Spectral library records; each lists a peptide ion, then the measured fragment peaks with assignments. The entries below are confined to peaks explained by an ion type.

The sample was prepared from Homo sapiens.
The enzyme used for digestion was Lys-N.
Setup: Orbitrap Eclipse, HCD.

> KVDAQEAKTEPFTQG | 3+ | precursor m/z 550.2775
120.081 : 100 = immonium F
186.087 : 90 = y2-H2O
187.071 : 97 = y2-NH3
204.099 : 58 = y2
288.119 : 38 = y3-NH3
343.199 : 21 = b3
599.307 : 90 = b11++
671.335 : 38 = b6
672.845 : 52 = b12++
714.364 : 47 = b13-H2O++
742.370 : 57 = b7
870.470 : 27 = b8
971.520 : 18 = b9
1100.561 : 29 = b10
Confidence: 99%